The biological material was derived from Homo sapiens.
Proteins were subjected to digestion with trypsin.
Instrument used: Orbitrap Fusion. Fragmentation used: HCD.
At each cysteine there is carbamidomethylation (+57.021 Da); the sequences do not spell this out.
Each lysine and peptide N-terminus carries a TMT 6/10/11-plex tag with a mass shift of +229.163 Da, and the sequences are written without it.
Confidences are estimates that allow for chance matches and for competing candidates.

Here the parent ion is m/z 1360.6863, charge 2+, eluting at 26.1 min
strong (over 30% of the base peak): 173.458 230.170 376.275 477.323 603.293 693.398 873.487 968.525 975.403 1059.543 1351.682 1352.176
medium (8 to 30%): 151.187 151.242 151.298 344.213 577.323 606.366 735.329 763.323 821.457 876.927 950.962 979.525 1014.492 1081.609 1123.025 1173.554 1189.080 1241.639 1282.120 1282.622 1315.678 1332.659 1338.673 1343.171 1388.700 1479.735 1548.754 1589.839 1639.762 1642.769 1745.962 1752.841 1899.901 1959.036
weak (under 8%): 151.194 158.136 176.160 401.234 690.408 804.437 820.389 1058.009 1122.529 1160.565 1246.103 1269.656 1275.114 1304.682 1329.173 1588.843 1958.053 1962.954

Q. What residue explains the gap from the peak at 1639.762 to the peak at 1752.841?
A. For a gap of 113.079, the match is leucine or isoleucine (L/I), with residue mass 113.084.

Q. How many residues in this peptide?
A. Its length is 17 residues.

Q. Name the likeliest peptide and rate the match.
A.
1) NGSDCPDKFCLFQSETK (0.99)

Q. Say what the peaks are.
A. 230.17 = cleaved tag, 344.21 = b1, 376.28 = y1, 401.23 = b2, 477.32 = y2, 603.29 = b4, 606.37 = y3, 693.40 = y4, 735.33 = a5, 763.32 = b5, 804.44 = y5-NH3, 820.39 = b10++, 821.46 = y5, 873.49 = y10++, 876.93 = b11++, 968.53 = y6, 975.40 = b7, 979.53 = y12++, 1014.49 = b13++, 1058.01 = b14++, 1059.54 = y13++, 1081.61 = y7, 1122.53 = b15++, 1123.03 = b15++ isotope, 1160.57 = y15++, 1189.08 = y16++, 1241.64 = y8, 1332.66 = b8, 1351.68 = prec-H2O++, 1352.18 = prec-NH3++, 1388.70 = y9, 1479.74 = b9, 1639.76 = b10, 1745.96 = y10, 1752.84 = b11, 1899.90 = b12, 1958.05 = y12

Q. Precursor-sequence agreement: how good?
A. Referenced to the computed m/z of 1360.6850, the error is +1.0 ppm.

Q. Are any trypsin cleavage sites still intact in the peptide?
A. missed=1; after K8.

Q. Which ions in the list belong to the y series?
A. y1, y2, y3, y4, y5, y6, y7, y8, y9, y10, y12, y13, y15 and y16.